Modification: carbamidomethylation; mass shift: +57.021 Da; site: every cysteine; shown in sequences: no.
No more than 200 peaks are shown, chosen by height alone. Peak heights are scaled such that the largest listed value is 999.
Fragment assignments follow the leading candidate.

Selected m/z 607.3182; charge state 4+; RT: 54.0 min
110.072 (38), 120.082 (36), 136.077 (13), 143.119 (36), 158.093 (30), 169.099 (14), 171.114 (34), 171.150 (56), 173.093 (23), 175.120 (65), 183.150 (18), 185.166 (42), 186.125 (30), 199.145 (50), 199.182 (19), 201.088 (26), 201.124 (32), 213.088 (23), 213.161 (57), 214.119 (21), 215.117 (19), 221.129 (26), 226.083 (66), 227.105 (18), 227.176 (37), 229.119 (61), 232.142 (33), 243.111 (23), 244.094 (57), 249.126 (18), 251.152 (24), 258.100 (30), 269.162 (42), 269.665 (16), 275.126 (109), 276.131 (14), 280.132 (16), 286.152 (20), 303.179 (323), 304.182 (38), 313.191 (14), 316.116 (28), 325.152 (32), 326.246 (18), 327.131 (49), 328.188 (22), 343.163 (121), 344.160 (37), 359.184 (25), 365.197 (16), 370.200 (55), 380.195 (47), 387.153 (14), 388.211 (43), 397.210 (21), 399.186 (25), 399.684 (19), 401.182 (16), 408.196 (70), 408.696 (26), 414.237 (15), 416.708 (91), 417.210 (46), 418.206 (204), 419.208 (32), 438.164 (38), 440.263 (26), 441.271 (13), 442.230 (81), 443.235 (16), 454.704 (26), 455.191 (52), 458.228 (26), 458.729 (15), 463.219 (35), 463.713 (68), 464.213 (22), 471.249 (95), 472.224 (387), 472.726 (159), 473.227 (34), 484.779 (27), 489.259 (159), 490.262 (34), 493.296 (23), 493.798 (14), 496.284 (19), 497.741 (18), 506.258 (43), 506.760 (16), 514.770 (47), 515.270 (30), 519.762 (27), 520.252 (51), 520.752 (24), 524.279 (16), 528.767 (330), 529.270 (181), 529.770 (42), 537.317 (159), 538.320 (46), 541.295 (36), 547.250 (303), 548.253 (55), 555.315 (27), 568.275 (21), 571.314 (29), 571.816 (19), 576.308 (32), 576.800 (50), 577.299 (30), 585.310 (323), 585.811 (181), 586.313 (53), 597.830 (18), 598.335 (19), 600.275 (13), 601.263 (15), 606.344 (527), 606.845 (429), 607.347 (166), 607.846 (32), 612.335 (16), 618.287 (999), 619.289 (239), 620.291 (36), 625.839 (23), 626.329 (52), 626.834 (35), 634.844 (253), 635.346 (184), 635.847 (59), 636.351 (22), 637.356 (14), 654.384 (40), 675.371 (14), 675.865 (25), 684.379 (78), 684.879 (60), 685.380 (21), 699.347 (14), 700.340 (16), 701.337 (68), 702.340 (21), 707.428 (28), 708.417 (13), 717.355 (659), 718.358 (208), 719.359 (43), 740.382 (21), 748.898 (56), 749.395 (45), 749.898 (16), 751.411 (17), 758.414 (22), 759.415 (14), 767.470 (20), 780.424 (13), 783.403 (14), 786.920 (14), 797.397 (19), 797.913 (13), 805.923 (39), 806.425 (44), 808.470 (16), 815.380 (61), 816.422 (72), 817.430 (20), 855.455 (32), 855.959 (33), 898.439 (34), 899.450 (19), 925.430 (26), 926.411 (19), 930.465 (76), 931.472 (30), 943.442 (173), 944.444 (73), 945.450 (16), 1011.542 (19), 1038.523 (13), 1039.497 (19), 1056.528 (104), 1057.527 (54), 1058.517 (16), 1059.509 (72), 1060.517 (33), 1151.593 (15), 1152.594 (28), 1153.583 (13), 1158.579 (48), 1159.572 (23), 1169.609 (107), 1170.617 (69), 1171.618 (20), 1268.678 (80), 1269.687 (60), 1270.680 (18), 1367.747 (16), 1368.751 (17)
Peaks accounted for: 175.12 (y(1)); 232.14 (y(2)); 303.18 (y(3)); 418.21 (y(4)); 547.25 (y(5)); 618.29 (y(6)); 717.36 (y(7)); 359.18 (y(7)(2+)); 816.42 (y(8)); 930.47 (y(9)); 1059.51 (y(10)); 1158.58 (y(11)); 275.13 (b(2)); 388.21 (b(3)); 489.26 (b(4)); 701.34 (b(6)); 815.38 (b(7)); 408.20 (b(7)(2+)); 943.44 (b(8)); 472.22 (b(8)(2+)); 1056.53 (b(9)); 528.77 (b(9)(2+)); 1169.61 (b(10)); 585.31 (b(10)(2+)); 1268.68 (b(11)); 634.84 (b(11)(2+)); 1367.75 (b(12)); 684.38 (b(12)(2+)); 748.90 (b(13)(2+)); 805.92 (b(14)(2+)); 855.46 (b(15)(2+)); 158.09 (y(1)-NH3); 215.12 (y(2)-NH3); 286.15 (y(3)-NH3); 401.18 (y(4)-NH3); 600.28 (y(6)-H2O); 601.26 (y(6)-NH3); 699.35 (y(7)-H2O); 370.20 (b(3)-H2O); 471.25 (b(4)-H2O); 399.19 (b(7)-H2O(2+)); 925.43 (b(8)-H2O); 926.41 (b(8)-NH3); 463.22 (b(8)-H2O(2+)); 463.71 (b(8)-NH3(2+)); 1038.52 (b(9)-H2O); 1039.50 (b(9)-NH3); 519.76 (b(9)-H2O(2+)); 520.25 (b(9)-NH3(2+)); 1151.59 (b(10)-H2O); 1152.59 (b(10)-NH3); 576.31 (b(10)-H2O(2+)); 576.80 (b(10)-NH3(2+)); 625.84 (b(11)-H2O(2+)); 626.33 (b(11)-NH3(2+)); 675.37 (b(12)-H2O(2+)); 675.87 (b(12)-NH3(2+)); 740.38 (b(13)-NH3(2+)); 143.12 (internal VA-CO); 171.11 (internal VA); 171.15 (internal VV-CO); 173.09 (internal AE-CO); 185.17 (internal LV-CO); 186.13 (internal NV-CO); 199.15 (internal VV); 199.18 (internal LL-CO); 201.09 (internal AE); 201.12 (internal VQ[Deamidated]-CO); 213.09 (internal PD); 213.16 (internal LV); 214.12 (internal NV); 227.18 (internal LL); 229.12 (internal VQ[Deamidated]); 243.11 (internal NQ); 244.09 (internal Q[Deamidated]N); 251.15 (internal HL); 313.19 (internal NVV); 316.12 (internal AED); 326.25 (internal LLV); 327.13 (internal PDN); 328.19 (internal VVQ[Deamidated]); 343.16 (internal VQ[Deamidated]N); 387.15 (internal AEDA); 441.27 (internal LVVQ[Deamidated]); 442.23 (internal VVQ[Deamidated]N); 455.19 (internal PDNQ); 568.28 (internal PDNQL); 110.07 (immonium H); 276.13 (b(2) M+1); 304.18 (y(3) M+1); 399.68 (b(7)-H2O(2+) M+1); 408.70 (b(7)(2+) M+1); 419.21 (y(4) M+1); 443.24 (internal VVQ[Deamidated]N M+1); 464.21 (b(8)-NH3(2+) M+1); 472.73 (b(8)(2+) M+1); 473.23 (b(8)(2+) M+2); 490.26 (b(4) M+1); 520.75 (b(9)-NH3(2+) M+1); 529.27 (b(9)(2+) M+1); 529.77 (b(9)(2+) M+2); 548.25 (y(5) M+1); 577.30 (b(10)-NH3(2+) M+1); 585.81 (b(10)(2+) M+1); 586.31 (b(10)(2+) M+2); 619.29 (y(6) M+1); 620.29 (y(6) M+2); 626.83 (b(11)-NH3(2+) M+1); 635.35 (b(11)(2+) M+1); 635.85 (b(11)(2+) M+2); 636.35 (b(11)(2+) M+3); 684.88 (b(12)(2+) M+1); 685.38 (b(12)(2+) M+2); 702.34 (b(6) M+1); 718.36 (y(7) M+1); 719.36 (y(7) M+2); 749.40 (b(13)(2+) M+1); 749.90 (b(13)(2+) M+2); 806.43 (b(14)(2+) M+1); 817.43 (y(8) M+1); 855.96 (b(15)(2+) M+1); 931.47 (y(9) M+1); 944.44 (b(8) M+1); 945.45 (b(8) M+2); 1057.53 (b(9) M+1); 1060.52 (y(10) M+1); 1159.57 (y(11) M+1); 1170.62 (b(10) M+1); 1171.62 (b(10) M+2); 1269.69 (b(11) M+1); 1270.68 (b(11) M+2); 1368.75 (b(12) M+1)
Best candidate: HHLTPDNQLLVVQ[Deamidated]NVVAEDAGR (almost certain, 99%)
Theoretical neutral mass: 2425.2350 Da; Intensity explained: 77%; Protein: Leucine-rich repeats and immunoglobulin-like domains protein 1 (LRIG1, Q96JA1); Species: Homo sapiens; Precursor neutral mass: 2425.244 Da; Residues whose order the peaks leave open: P5-D6

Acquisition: The material is from Homo sapiens. Enzyme used for proteolysis: trypsin. The spectra were recorded with HCD fragmentation.